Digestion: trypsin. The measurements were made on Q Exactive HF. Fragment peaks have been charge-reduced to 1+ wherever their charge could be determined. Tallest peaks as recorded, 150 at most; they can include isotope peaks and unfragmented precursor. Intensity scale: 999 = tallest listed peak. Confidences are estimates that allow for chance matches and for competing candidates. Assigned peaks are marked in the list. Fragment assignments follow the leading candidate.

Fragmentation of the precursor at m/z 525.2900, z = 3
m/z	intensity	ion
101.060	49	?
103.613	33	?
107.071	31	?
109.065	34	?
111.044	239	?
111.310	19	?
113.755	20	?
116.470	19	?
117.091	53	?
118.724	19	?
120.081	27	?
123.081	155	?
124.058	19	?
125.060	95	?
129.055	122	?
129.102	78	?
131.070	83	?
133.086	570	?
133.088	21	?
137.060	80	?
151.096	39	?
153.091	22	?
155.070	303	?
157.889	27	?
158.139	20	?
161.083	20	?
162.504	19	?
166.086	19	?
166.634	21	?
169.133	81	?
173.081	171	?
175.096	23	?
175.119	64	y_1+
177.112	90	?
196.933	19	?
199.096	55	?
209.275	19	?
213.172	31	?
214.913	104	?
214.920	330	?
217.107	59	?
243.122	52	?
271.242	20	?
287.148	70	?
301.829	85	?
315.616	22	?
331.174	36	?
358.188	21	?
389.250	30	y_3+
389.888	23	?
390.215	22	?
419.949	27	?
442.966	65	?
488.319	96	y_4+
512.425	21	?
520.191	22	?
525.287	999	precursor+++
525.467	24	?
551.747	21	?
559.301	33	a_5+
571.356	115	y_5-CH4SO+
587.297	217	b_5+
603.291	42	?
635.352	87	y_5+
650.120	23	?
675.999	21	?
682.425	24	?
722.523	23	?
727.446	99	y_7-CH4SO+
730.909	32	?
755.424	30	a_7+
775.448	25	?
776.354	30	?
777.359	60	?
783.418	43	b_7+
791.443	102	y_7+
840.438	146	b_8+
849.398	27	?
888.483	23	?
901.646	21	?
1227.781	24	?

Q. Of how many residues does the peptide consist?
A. The peptide is 14 residues long.

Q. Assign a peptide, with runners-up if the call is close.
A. IREGMPVGVM[+15.9949]VTLR
P(correct): 99%